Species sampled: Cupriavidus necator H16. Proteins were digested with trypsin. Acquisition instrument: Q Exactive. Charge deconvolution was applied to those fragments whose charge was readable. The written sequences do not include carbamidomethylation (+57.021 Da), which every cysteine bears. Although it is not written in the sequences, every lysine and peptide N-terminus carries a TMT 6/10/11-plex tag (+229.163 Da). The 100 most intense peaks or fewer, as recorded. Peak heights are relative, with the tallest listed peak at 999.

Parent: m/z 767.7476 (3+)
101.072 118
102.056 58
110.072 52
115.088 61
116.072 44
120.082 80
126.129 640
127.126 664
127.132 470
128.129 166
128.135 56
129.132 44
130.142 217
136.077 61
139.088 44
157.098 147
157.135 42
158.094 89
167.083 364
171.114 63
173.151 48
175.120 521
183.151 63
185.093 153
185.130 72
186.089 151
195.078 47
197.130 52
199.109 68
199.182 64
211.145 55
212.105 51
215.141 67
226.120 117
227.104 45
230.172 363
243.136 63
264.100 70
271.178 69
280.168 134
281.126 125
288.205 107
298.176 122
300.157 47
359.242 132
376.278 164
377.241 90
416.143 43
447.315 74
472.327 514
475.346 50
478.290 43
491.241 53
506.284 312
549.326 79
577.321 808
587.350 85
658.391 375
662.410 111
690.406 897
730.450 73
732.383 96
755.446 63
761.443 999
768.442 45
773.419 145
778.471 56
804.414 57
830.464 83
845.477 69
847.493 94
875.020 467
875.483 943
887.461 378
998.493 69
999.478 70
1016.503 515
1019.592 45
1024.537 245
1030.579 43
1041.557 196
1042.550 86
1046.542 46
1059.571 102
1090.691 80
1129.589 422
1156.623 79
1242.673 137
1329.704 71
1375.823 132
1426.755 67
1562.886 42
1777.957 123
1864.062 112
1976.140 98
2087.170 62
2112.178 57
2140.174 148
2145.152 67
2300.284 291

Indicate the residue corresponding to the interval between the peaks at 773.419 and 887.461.
A difference of 114.042 is observed; it matches asparagine (N), residue mass 114.043.

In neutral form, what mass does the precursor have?
In daltons, 2300.221, from (m/z − 1.00728) × 3.

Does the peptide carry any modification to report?
No, nothing to report.

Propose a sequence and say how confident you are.
FEAIANPSLLENDADLAIR
Confidence: almost certain, 99%

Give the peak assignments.
102.056 immonium E, 120.082 immonium F, 126.129 reporter ion, 127.126 reporter ion, 127.132 reporter ion, 128.129 reporter ion, 128.135 reporter ion, 129.132 reporter ion, 130.142 reporter ion, 157.098 PS-CO internal, 157.135 AI-CO internal, 158.094 y1-NH3, 167.083 PS-H2O internal, 175.120 y1, 185.093 PS internal, 185.130 AI internal, 186.089 AN internal, 212.105 NP internal, 215.141 LE-CO internal, 230.172 whole tag, 243.136 LE internal, 271.178 y2-NH3, 280.168 PSL-H2O internal, 288.205 y2, 298.176 PSL internal, 300.157 ADL internal, 359.242 y3, 377.241 b1, 416.143 NDAD internal, 472.327 y4, 478.290 a2, 506.284 b2, 549.326 a3, 577.321 b3, 587.350 y5, 658.391 y6, 662.410 a4, 690.406 b4, 761.443 b5, 773.419 y7, 847.493 a6, 875.483 b6, 887.461 y8, 998.493 y9-H2O, 999.478 y9-NH3, 1016.503 y9, 1041.557 b8-H2O, 1059.571 b8, 1129.589 y10, 1242.673 y11, 1329.704 y12, 1426.755 y13, 1777.957 y17-H2O

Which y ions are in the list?
y1, y2, y3, y4, y5, y6, y7, y8, y9, y10, y11, y12 and y13.

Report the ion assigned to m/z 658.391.
What appears at m/z 658.391 is y6, namely the last 6 residues (ADLAIR), charge 1+.

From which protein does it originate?
Chaperone protein HtpG (htpG, Q0K8D7), residues 49 to 67.